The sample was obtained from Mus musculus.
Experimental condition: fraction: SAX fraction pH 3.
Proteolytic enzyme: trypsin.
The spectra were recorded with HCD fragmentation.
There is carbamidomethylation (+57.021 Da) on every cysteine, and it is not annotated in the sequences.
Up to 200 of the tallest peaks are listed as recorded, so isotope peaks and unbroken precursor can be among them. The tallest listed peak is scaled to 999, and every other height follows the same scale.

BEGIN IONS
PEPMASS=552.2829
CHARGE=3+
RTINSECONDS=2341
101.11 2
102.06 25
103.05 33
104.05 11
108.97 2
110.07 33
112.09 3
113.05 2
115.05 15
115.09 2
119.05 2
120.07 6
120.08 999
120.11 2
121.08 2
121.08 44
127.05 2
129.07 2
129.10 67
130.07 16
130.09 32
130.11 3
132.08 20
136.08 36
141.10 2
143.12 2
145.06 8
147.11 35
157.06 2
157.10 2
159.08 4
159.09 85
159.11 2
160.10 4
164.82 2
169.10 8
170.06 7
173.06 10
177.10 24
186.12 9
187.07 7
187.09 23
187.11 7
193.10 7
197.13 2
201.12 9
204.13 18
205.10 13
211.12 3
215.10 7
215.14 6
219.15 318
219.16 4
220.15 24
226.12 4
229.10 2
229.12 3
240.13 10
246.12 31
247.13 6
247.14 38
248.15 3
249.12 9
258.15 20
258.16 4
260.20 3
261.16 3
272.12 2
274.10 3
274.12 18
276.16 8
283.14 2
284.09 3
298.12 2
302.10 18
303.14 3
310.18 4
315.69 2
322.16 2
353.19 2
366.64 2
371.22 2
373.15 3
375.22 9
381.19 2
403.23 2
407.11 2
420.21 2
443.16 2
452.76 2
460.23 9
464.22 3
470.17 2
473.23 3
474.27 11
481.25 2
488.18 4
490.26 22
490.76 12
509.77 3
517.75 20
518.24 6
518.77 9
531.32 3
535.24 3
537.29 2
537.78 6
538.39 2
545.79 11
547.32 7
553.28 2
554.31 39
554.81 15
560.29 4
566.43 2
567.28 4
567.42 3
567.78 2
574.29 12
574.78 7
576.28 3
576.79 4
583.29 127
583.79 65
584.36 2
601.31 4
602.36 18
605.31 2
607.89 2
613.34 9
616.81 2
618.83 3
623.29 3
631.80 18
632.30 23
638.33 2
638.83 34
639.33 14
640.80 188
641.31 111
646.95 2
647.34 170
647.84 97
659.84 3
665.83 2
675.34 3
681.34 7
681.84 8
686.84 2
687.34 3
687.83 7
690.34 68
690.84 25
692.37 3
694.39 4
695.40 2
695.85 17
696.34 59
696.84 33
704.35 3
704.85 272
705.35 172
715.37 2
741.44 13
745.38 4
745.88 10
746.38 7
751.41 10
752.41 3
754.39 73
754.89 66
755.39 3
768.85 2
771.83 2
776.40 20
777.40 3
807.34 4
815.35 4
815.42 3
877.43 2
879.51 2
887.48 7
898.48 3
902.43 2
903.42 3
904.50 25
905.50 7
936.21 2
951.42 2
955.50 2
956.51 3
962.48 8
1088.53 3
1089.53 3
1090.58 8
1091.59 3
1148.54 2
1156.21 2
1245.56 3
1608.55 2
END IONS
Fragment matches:
* 147.11 = y1 +K
* 276.16 = y2 +E
* 375.22 = y3 +V
* 531.32 = y4 +R
* 602.36 = y5 +A
* 554.31 = y8++ +WYR
* 618.83 = y9++ +E
* 647.34 = y10++ +G
* 704.85 = y11++ +D
* 754.39 = y12++ +V
* 247.14 = b2 +FV
* 129.10 = y1-H2O
* 130.09 = y1-NH3
* 258.15 = y2-H2O
* 584.36 = y5-H2O
* 741.44 = y6-NH3
* 371.22 = y6-NH3++
* 904.50 = y7-NH3
* 452.76 = y7-NH3++
* 1090.58 = y8-NH3
* 545.79 = y8-NH3++
* 638.33 = y10-H2O++
* 638.83 = y10-NH3++
* 695.85 = y11-H2O++
* 696.34 = y11-NH3++
* 745.38 = y12-H2O++
* 632.30 = b10-NH3++
* 681.34 = b11-H2O++
* 681.84 = b11-NH3++
* 219.15 = a2
* 145.06 = int(DG-CO)
* 159.08 = int(GE-CO)
* 173.06 = int(DG)
* 187.07 = int(GE)
* 187.11 = int(VD-CO)
* 201.12 = int(VE-CO)
* 215.10 = int(VD)
* 229.12 = int(VE)
* 272.12 = int(VDG)
* 284.09 = int(DGE-H2O)
* 302.10 = int(DGE)
* 373.15 = int(GEW)
* 488.18 = int(DGEW)
* 101.11 = Imm-K
* 102.06 = Imm-E
* 112.09 = Imm-R-NH3
* 120.08 = Imm-F
* 136.08 = Imm-Y
* 159.09 = Imm-W
* 121.08 = Imm-F iso1
* 130.11 = y1-H2O iso1
* 160.10 = Imm-W iso1
* 220.15 = a2 iso1
* 248.15 = b2 iso1
* 554.81 = y8++ iso1
* 639.33 = y10-NH3++ iso1
* 647.84 = y10++ iso1
* 696.84 = y11-NH3++ iso1
* 705.35 = y11++ iso1
* 754.89 = y12++ iso1
* 755.39 = y12++ iso2
* 905.50 = y7-NH3 iso1
* 1091.59 = y8-NH3 iso1
What it could be:
1. FVDGEWYRARVEK (99%)
PTMs: none
Calculated mass: 1653.8263 Da
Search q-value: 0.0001
Organism: Mus musculus
Residues whose order the peaks leave open: W6-R8